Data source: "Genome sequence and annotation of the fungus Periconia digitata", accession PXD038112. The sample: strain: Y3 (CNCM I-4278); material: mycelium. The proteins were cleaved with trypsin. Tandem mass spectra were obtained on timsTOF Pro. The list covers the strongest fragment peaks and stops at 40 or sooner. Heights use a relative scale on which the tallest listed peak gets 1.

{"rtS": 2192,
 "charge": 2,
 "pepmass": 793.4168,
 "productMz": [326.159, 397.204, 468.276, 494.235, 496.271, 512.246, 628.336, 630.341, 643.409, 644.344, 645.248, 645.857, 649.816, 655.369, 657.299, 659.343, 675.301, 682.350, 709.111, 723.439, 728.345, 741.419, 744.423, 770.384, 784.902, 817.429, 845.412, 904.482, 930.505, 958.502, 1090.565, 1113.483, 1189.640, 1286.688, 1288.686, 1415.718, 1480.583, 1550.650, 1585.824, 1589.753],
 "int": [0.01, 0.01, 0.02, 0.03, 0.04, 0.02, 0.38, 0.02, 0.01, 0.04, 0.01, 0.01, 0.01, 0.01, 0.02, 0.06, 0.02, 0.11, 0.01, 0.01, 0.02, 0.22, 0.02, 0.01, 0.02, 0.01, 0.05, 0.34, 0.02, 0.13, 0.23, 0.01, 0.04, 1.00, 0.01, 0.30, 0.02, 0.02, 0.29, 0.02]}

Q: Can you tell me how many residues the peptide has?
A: It contains 14 residues.

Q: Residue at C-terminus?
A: Arginine (R)

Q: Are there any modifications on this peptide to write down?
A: No, none.

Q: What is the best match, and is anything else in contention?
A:
- AVEPVWYLPGVAER (0.99)

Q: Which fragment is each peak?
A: y6 = 628.34 | y7 = 741.42 | y8 = 904.48 | y9 = 1090.57 | y11 = 1286.69 | y12 = 1415.72 | b4 = 397.20 | b5 = 496.27 | b6 = 682.35 | b7 = 845.41 | b8 = 958.50 | a5 = 468.28 | a8 = 930.51 | precursor-NH3++ = 784.90 | precursor = 1585.82 | internal-EPVW = 512.25